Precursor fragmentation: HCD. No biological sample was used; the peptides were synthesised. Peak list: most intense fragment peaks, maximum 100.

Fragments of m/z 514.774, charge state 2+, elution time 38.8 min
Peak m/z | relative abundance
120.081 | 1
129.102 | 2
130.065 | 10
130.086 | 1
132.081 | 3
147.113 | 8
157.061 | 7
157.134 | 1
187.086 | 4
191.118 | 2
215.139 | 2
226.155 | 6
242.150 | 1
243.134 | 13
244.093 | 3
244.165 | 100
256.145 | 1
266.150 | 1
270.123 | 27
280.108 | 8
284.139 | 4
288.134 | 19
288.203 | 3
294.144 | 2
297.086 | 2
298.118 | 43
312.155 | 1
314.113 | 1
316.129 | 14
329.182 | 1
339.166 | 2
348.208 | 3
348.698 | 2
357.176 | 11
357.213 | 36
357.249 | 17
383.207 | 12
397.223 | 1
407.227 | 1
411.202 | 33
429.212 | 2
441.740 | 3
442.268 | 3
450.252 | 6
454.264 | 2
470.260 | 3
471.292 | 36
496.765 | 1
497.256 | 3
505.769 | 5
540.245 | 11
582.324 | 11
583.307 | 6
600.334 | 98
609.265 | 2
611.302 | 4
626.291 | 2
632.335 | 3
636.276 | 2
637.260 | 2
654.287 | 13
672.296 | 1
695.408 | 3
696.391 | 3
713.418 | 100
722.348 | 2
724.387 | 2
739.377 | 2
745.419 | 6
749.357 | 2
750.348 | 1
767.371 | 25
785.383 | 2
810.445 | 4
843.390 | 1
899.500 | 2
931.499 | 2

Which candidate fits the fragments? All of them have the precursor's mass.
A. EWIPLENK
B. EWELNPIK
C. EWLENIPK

EWLENIPK, candidate C.

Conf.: 0.99
Fragment annotation:
ion	m/z
y2	244.165
y6	713.418
y5	600.334
b2-H2O	298.118
y6^2+	357.213
y4	471.292
b3-H2O	411.202
b6-H2O	767.371
a2	288.134
y3	357.249
b2	316.129
b5-H2O	654.287
internal LE	243.134
internal LEN	357.176
y5-H2O	582.324
b4-H2O	540.245
y1	147.113
y5-NH3	583.307
y7^2+	450.252
y2-H2O	226.155
p-H2O^2+	505.769
internal LENI	470.260
y7-NH3^2+	441.740
y6-H2O^2+	348.208
y6-NH3	696.391
y6-H2O	695.408
internal EN	244.093
b6	785.383
b3	429.212
y6-NH3^2+	348.698
internal LEN-H2O	339.166
y7	899.500
y1-H2O	129.102
y4-NH3	454.264
internal LE-CO	215.139
y1-NH3	130.086
b5	672.296